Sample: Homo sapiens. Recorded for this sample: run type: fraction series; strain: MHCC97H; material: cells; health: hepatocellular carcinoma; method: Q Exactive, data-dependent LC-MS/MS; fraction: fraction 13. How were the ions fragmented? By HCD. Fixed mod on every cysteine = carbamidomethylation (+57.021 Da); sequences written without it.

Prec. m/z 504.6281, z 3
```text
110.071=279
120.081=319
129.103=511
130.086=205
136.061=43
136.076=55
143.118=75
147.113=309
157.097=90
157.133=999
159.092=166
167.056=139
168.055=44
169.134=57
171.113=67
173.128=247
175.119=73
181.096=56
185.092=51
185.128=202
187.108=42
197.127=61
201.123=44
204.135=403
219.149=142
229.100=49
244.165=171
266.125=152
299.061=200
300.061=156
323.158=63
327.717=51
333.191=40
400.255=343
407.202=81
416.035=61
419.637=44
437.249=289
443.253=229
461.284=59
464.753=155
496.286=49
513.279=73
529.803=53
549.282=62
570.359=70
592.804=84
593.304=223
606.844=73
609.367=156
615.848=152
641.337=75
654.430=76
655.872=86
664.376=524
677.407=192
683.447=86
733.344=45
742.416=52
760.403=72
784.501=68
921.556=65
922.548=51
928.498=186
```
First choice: ALPTAHHTLGLPVGK [0.99]
PTMs: none
Elemental formula: C69H114N20O18
Monoisotopic mass: 1510.8620 Da
Error: +0.3 ppm
Protein: NADH-cytochrome b5 reductase 1 (CYB5R1, Q9UHQ9)
Location: 67-81
Protein's organism: Homo sapiens
Precursor neutral mass: 1510.862 Da
Residues the ladder does not order: A1-L2, T4-A5, G10-L11, P12-V13
Assigned peaks: 110.071 Imm-H | 129.103 y1-H2O | 130.086 y1-NH3 | 143.118 int(LG-CO) | 147.113 y1 | 157.097 int(VG) | 157.133 a2 | 169.134 int(PV-CO) | 171.113 int(LG) | 185.128 b2 | 187.108 y2-NH3 | 197.127 int(PV) | 204.135 y2 | 400.255 y4 | 407.202 int(PTAH) | 443.253 y13^3 | 461.284 y9^2 | 529.803 y10^2 | 570.359 y6 | 606.844 y12-H2O^2 | 615.848 y12^2 | 655.872 y13-NH3^2 | 664.376 y13^2 | 683.447 y7 | 784.501 y8 | 921.556 y9